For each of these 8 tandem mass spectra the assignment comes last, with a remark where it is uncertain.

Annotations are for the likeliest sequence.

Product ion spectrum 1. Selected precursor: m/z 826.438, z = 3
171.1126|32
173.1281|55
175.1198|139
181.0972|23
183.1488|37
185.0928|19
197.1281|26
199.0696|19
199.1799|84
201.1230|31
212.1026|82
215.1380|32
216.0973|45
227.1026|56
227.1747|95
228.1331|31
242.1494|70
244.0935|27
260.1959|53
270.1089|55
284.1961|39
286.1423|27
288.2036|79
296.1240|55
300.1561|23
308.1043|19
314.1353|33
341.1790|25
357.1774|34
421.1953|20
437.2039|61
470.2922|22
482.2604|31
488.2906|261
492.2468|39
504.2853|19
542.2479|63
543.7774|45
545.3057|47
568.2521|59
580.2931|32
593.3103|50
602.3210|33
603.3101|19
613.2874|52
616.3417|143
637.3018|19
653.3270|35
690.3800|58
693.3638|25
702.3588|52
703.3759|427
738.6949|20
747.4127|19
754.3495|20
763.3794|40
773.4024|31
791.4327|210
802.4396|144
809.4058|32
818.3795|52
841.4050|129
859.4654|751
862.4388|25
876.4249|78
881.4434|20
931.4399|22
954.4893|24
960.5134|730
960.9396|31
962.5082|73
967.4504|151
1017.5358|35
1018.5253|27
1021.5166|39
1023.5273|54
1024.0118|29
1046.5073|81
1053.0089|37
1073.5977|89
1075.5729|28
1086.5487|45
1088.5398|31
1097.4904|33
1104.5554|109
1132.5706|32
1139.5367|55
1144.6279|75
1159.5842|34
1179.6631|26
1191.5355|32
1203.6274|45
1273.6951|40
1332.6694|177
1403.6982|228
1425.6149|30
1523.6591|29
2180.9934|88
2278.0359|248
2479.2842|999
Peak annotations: y(1) (175.1198), y(2) (288.2036), y(4) (545.3057), y(5) (616.3417), y(6) (703.3759), y(7) (802.4396), y(8) (859.4654), y(9) (960.5134), y(10) (1073.5977), y(11) (1144.6279), b(4) (470.2922), b(6) (690.3800), b(7) (791.4327), b(9) (1017.5358), b(10) (1104.5554), b(11) (1203.6274), b(11)^2 (602.3210), b(12) (1332.6694), b(13) (1403.6982), b(13)^2 (702.3588), b(10)-H2O (1086.5487), b(10)-H2O^2 (543.7774), b(11)-H2O^2 (593.3103), b(20)-H2O^2 (1021.5166), internal-IT-H2O (197.1281), internal-IT (215.1380), internal-PE (227.1026), internal-VEG (286.1423), internal-PES-H2O (296.1240), internal-VEA (300.1561), internal-PES (314.1353), internal-PESVE (542.2479), internal-PESVEA (613.2874)
Candidate: KIVEGYTPESVEAITGVSAQEIR via the M+1 peak
Estimated confidence: very high
Could also be: none
Modified residues: none
Formula: C108H178N28O38
Theoretical neutral mass: 2475.2857 Da
Neutral mass: 2476.292 Da (M+1 peak)

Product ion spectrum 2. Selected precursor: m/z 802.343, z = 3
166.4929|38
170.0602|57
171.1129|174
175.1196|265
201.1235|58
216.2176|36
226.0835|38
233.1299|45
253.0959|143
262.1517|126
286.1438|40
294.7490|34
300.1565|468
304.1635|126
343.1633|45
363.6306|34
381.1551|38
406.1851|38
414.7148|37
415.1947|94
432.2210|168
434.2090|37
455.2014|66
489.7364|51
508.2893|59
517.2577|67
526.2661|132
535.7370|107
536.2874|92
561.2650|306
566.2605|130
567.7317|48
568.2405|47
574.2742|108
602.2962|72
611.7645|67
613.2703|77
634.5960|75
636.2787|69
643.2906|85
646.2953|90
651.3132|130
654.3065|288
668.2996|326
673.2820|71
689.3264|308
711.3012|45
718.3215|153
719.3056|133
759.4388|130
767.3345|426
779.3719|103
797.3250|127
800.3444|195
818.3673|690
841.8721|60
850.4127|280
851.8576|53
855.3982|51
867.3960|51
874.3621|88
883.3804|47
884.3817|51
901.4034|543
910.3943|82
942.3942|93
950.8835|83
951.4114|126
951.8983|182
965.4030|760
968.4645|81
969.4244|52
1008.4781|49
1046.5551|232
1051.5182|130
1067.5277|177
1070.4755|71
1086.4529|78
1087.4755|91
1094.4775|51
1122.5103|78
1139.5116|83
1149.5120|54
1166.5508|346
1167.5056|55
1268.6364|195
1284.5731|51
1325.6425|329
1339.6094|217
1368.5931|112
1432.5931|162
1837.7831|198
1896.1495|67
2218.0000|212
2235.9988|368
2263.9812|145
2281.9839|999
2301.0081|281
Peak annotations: nothing assigned
Candidate: no peptide assigned
Neutral mass: 2404.007 Da

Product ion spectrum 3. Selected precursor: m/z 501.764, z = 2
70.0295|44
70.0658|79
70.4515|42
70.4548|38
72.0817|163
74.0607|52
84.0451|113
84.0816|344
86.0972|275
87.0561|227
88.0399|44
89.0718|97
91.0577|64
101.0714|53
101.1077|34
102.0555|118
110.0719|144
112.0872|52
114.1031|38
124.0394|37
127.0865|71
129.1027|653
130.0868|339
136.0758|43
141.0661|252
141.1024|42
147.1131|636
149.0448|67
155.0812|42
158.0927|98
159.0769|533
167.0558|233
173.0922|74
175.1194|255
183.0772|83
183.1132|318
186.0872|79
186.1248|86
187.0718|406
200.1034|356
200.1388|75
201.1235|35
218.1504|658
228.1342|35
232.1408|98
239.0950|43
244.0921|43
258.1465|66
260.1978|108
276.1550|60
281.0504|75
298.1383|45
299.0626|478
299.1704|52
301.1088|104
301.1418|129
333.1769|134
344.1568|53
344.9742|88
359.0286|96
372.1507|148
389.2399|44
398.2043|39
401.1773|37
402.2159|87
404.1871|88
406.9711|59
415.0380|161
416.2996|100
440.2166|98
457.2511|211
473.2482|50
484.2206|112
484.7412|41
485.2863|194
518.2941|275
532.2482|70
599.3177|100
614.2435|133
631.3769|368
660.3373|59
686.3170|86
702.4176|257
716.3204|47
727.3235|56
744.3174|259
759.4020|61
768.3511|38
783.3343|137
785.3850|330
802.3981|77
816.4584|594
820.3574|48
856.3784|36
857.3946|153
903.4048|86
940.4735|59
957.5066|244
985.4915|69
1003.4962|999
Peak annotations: y(1) (147.1131), y(2) (218.1504), y(3) (333.1769), y(4) (518.2941), y(5) (631.3769), y(6) (702.4176), y(7) (816.4584), y(8)^2 (473.2482), b(2) (187.0718), b(4) (372.1507), b(7) (785.3850), y(1)-H2O (129.1027), y(1)-NH3 (130.0868), y(2)-H2O (200.1388), y(2)-NH3 (201.1235), b(7)-NH3 (768.3511), a(2) (159.0769), a(4) (344.1568), internal-NAL (299.1704), imm(E-H2O) (84.0451), imm(K-NH3) (84.0816), imm(L/I) (86.0972), imm(N) (87.0561), imm(D) (88.0399), imm(K) (101.1077), imm(E) (102.0555)
Candidate: GENALK[Carbamidomethyl]DAK
Estimated confidence: high
Could also be: none
Modified residues: carbamidomethylation on K6
Formula: C41H71N13O16
Theoretical neutral mass: 1001.5142 Da
Neutral mass: 1001.513 Da

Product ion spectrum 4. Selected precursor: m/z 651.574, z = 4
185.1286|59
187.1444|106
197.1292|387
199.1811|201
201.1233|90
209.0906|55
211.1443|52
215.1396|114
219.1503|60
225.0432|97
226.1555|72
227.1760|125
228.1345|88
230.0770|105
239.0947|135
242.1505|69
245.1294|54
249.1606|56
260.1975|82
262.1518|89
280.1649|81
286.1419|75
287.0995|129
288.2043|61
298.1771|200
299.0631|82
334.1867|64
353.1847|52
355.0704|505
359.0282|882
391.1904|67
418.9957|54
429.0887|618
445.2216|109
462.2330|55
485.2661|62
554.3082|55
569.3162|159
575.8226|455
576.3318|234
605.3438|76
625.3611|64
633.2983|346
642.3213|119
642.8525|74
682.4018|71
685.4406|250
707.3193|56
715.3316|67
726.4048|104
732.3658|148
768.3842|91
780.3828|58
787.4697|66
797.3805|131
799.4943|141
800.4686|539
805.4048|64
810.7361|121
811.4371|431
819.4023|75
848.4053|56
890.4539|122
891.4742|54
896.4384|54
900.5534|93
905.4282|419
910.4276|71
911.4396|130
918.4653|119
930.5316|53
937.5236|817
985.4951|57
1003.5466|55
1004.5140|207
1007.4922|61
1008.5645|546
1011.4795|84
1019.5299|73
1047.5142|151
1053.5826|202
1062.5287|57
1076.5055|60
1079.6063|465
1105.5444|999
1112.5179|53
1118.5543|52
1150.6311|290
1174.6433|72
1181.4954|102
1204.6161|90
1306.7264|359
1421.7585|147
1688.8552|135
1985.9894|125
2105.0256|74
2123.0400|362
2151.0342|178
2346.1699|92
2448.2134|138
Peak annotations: y(2) (288.2043), y(6) (685.4406), y(7) (800.4686), y(8) (937.5236), y(9) (1008.5645), y(10) (1079.6063), y(11) (1150.6311), y(11)^2 (575.8226), y(12)^2 (625.3611), y(13) (1306.7264), y(14) (1421.7585), y(22) (2346.1699), y(18)-H2O^2 (911.4396), internal-GVA (228.1345), internal-VAA (242.1505), internal-VTP-H2O (280.1649), internal-DAV (286.1419), internal-VTP (298.1771)
Candidate: GVTPVYFDSTN[Deamidated]DGVAAAHDAVNLLR
Estimated confidence: moderate
Could also be: none
Neutral mass: 2602.267 Da

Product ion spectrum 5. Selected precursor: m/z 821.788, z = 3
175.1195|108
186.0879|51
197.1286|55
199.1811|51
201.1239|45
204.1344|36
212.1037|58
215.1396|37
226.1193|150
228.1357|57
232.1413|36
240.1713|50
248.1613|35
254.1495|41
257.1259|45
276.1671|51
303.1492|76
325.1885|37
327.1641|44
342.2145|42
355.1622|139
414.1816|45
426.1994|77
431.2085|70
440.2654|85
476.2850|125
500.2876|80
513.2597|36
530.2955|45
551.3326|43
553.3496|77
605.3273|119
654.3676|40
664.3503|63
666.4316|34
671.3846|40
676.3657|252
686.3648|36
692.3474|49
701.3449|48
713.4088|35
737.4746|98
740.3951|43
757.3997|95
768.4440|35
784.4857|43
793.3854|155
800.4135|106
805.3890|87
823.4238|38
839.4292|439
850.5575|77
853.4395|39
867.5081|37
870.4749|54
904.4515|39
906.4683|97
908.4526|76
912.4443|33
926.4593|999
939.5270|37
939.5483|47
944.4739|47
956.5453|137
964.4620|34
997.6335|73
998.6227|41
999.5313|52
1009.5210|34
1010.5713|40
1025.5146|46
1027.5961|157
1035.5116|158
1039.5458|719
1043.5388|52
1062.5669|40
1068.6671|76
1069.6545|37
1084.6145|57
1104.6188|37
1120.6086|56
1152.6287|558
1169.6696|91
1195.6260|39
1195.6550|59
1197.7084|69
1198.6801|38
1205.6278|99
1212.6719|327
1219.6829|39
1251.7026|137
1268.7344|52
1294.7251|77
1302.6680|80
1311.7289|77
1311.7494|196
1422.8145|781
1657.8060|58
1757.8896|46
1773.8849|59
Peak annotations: y(1) (175.1195), y(2) (276.1671), y(4) (476.2850), y(5) (605.3273), y(6) (676.3657), y(7) (839.4292), y(8) (926.4593), y(9) (1039.5458), y(10) (1152.6287), y(11) (1251.7026), b(5) (500.2876), b(6) (671.3846), b(9) (956.5453), b(10) (1027.5961), b(11) (1084.6145), b(12) (1212.6719), b(13) (1311.7289), y(8)-H2O (908.4526), b(2)-NH3 (226.1193), b(3)-NH3 (327.1641), b(8)-H2O (867.5081), b(9)-NH3 (939.5270), b(10)-NH3 (1010.5713), b(12)-NH3 (1195.6550), b(13)-NH3 (1294.7251), internal-GQ (186.0879), internal-LT-H2O (197.1286), internal-LS (201.1239), internal-LT (215.1396), internal-QV (228.1357), internal-AGQ (257.1259)
Candidate: KNTGVK[Carbamyl]LTAAGQVLLSYAESITR
Estimated confidence: high
Could also be: none
Modified residues: carbamylation on K6
Formula: C107H183N31O35
Theoretical neutral mass: 2462.3493 Da
Neutral mass: 2462.342 Da

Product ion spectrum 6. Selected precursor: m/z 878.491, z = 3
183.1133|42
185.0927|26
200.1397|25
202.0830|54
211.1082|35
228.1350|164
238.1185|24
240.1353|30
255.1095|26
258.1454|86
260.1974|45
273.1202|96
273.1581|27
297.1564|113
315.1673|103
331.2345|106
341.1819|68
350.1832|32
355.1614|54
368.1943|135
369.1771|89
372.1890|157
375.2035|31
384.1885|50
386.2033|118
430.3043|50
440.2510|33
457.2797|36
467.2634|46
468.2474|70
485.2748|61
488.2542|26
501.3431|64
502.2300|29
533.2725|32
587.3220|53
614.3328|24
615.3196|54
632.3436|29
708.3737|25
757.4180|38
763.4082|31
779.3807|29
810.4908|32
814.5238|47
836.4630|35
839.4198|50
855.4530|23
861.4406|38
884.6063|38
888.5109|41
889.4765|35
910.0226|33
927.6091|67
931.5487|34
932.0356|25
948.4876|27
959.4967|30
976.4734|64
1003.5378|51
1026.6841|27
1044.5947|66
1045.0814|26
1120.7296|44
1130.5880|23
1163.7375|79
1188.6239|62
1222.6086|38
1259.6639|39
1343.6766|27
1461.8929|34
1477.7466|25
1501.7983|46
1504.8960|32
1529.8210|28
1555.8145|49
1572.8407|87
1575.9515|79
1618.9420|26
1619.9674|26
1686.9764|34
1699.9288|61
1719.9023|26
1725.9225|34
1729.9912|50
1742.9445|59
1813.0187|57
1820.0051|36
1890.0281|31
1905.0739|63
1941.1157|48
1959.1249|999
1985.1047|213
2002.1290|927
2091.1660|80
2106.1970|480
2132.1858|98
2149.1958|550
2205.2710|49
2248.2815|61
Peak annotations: y(2) (260.1974), y(3) (331.2345), y(4) (430.3043), y(5) (501.3431), y(8) (814.5238), y(9) (927.6091), y(10) (1026.6841), y(11) (1163.7375), y(14) (1504.8960), y(16) (1618.9420), y(19) (1905.0739), y(20) (2002.1290), y(21) (2149.1958), y(22) (2248.2815), b(2) (228.1350), b(3) (315.1673), b(4) (386.2033), b(5) (485.2748), b(6) (632.3436), y(17)-NH3 (1729.9912), y(20)-NH3 (1985.1047), y(21)-NH3 (2132.1858), b(2)-NH3 (211.1082), b(3)-H2O (297.1564), b(4)-H2O (368.1943), b(4)-NH3 (369.1771), b(5)-H2O (467.2634), b(5)-NH3 (468.2474), b(6)-H2O (614.3328), b(6)-NH3 (615.3196), a(2) (200.1397), a(5) (457.2797), internal-PS (185.0927), internal-NS (202.0830), internal-SAV-H2O (240.1353), internal-NSA-H2O (255.1095), internal-SAV (258.1454), internal-NSA (273.1202), internal-NSAV (372.1890), internal-PSAQ (384.1885)
Candidate: LNSAVFPSAQGGPLMHVIAAK[Carbamyl]AVALK
Estimated confidence: moderate
Could also be: none
Neutral mass: 2632.451 Da

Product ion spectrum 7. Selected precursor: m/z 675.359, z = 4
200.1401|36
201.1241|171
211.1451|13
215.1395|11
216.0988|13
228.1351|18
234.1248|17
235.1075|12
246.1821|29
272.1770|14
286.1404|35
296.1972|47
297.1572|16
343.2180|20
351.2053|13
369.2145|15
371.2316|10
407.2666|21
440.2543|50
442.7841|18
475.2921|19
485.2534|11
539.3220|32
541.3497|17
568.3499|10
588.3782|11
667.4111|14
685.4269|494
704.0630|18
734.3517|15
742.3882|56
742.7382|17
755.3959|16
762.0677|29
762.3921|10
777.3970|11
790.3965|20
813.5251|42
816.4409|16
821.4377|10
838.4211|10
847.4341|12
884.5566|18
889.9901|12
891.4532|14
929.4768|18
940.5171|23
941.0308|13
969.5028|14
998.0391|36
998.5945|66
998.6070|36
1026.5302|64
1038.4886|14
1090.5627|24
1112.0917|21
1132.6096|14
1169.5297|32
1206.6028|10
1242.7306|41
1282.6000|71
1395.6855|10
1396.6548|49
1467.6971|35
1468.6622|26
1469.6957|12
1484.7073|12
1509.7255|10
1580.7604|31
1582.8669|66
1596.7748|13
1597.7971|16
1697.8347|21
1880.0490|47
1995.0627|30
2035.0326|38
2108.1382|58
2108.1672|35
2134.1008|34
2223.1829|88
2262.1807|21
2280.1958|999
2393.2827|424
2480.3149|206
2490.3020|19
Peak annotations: y(2) (246.1821), y(5) (475.2921), y(6) (588.3782), y(7) (685.4269), y(7)^2 (343.2180), y(8) (813.5251), y(8)^2 (407.2666), y(9) (884.5566), y(9)^2 (442.7841), y(10) (998.5945), y(12) (1242.7306), y(15) (1582.8669), b(2) (201.1241), b(4) (371.2316), y(7)-H2O (667.4111), y(23)-H2O (2480.3149), b(3)-H2O (296.1972), internal-LGD (286.1404), internal-PISA (369.2145), internal-PISAA (440.2543), internal-PISAAV (539.3220)
Candidate: LSLGDLDTLM[Carbamidomethyl]PQDMINAKPISAAVK
Estimated confidence: very low
Could also be: LSLGD[Carbamidomethyl]LDTLMPQDMINAKPISAAVK (very low); LSLGDLD[Carbamidomethyl]TLMPQDMINAKPISAAVK (very low)
The site of the modification is ambiguous.
Neutral mass: 2697.407 Da

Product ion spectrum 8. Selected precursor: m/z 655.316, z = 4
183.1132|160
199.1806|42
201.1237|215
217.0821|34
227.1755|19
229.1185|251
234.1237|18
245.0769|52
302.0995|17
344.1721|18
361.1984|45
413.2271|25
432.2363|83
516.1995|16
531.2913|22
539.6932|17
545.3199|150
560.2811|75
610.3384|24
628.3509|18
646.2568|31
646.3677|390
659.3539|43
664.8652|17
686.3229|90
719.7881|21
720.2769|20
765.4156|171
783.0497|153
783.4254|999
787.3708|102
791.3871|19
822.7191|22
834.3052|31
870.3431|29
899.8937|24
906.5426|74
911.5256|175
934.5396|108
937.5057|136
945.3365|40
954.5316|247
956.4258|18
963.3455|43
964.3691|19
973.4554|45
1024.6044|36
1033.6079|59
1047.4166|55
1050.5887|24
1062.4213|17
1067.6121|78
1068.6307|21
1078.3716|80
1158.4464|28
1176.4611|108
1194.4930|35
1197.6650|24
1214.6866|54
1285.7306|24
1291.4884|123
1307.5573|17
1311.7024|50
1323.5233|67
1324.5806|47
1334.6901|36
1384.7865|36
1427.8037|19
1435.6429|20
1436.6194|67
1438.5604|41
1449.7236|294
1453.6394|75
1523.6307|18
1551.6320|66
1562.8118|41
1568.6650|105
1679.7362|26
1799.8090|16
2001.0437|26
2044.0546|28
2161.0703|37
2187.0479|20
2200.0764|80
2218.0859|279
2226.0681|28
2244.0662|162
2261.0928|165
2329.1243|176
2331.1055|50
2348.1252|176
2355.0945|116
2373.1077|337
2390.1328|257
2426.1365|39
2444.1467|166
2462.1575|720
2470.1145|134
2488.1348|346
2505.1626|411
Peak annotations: y(2) (361.1984), y(3) (432.2363), y(4) (545.3199), y(5) (646.3677), y(6) (783.4254), y(7) (954.5316), y(8) (1067.6121), y(9) (1214.6866), y(10)^2 (664.8652), y(11) (1427.8037), y(16) (2044.0546), y(18) (2261.0928), y(19) (2390.1328), y(20) (2505.1626), b(2) (229.1185), b(13) (1551.6320), b(20) (2444.1467), y(2)-NH3 (344.1721), y(6)-H2O (765.4156), y(7)-NH3 (937.5057), y(8)-NH3 (1050.5887), y(9)-NH3 (1197.6650), y(10)-NH3 (1311.7024), y(18)-NH3 (2244.0662), y(19)-NH3 (2373.1077), y(20)-NH3 (2488.1348), b(20)-H2O (2426.1365), a(2) (201.1237), internal-DE-CO (217.0821), internal-DE (245.0769), internal-DEG (302.0995)
Candidate: LDEGC[Carbamidomethyl]TERDDVNFLK[Carbamyl]HTLAWR
Estimated confidence: high
Could also be: none
Modified residues: carbamidomethylation on C5 and carbamylation on K15
Formula: C112H172N34O37S
Theoretical neutral mass: 2617.2343 Da
Neutral mass: 2617.235 Da

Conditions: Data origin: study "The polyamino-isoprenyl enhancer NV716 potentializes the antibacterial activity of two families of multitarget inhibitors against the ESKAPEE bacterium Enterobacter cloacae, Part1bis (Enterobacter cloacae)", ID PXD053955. The material is from Enterobacter cloacae. Digestion was done with trypsin. These spectra were measured on Q Exactive Plus. Multiply charged fragments may be listed at their singly charged m/z, since the data were charge-deconvoluted.